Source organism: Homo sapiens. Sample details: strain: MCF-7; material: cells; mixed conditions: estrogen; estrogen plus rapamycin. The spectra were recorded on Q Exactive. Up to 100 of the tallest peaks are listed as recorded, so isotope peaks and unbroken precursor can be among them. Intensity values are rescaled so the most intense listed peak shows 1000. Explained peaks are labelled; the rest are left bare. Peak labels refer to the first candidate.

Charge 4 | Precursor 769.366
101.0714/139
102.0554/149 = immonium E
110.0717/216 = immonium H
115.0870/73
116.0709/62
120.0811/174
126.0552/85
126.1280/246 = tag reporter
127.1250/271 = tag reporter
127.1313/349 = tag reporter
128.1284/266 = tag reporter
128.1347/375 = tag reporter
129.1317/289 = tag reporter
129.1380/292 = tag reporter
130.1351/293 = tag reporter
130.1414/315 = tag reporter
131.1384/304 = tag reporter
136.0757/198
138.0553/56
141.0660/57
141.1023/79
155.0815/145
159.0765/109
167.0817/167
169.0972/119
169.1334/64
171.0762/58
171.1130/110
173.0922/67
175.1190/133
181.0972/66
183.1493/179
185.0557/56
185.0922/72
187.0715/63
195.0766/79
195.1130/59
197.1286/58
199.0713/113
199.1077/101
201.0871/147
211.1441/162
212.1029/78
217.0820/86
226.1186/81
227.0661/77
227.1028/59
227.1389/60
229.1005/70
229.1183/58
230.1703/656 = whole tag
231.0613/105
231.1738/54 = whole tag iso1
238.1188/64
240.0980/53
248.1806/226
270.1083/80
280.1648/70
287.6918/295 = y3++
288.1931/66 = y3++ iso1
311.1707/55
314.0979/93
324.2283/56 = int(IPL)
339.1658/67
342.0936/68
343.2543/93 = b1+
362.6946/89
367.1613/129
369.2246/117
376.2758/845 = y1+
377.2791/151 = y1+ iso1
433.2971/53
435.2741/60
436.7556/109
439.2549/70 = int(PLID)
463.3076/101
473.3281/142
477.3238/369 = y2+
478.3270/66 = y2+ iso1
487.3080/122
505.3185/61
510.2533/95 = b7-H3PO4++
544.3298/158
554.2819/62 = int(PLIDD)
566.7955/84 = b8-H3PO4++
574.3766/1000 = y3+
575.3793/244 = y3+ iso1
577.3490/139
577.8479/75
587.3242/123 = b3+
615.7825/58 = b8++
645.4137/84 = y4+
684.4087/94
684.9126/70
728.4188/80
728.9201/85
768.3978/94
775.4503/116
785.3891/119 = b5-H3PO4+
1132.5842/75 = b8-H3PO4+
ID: [TMT6plex]-IEDS[Phospho]EPHIPLIDDTDAEDDAPTK[TMT6plex] - 99%
Elemental formula: C123[13C]8H207N28[15N]2O52P | Calculated monoisotopic mass: 3073.4422 Da | Intensity explained: 56% | Bonds covered: 7 of 22 | Protein: Plasma membrane calcium-transporting ATPase 1 (ATP2B1, P20020) | Protein positions: 1152-1174 | Species: Homo sapiens